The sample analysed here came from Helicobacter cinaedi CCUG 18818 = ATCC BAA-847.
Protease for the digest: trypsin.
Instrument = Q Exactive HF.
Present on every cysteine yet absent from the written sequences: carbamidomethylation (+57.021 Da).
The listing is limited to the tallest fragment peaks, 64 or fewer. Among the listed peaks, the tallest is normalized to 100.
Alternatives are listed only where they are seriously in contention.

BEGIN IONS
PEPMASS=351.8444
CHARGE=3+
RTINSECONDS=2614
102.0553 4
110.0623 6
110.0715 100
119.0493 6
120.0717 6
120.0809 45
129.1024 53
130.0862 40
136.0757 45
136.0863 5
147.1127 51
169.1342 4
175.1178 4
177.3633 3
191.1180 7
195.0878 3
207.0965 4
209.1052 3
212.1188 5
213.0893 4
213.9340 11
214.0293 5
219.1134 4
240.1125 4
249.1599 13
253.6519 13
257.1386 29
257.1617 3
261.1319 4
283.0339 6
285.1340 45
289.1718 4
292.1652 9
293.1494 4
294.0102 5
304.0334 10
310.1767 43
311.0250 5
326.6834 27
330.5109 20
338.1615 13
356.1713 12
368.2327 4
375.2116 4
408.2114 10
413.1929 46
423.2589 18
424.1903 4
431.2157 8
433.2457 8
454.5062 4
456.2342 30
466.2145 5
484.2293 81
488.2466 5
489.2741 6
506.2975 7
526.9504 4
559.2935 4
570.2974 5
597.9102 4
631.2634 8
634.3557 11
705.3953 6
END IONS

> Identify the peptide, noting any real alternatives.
{"HFAGAM[+15.9949]LYK": "99%"}

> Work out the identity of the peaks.
147.1127,y1
310.1767,y2
423.2589,y3
570.2974,y4
285.1340,b2
356.1713,b3
413.1929,b4
484.2293,b5
631.2634,b6
129.1024,y1-18
130.0862,y1-17
292.1652,y2-18
293.1494,y2-17
506.2975,y4-64
634.3557,y6-64
705.3953,y7-64
338.1615,b3-18
466.2145,b5-18
257.1386,a2
456.2342,a5
330.5109,precursor-64^3+
191.1180,internal FA-28
219.1134,internal FA
424.1903,internal M[+15.9949]LY
110.0715,imm. H
120.0809,imm. F
136.0757,imm. Y

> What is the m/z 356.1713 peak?
Assignment for m/z 356.1713: b3, i.e. the first 3 residues (HFA), charge 1+.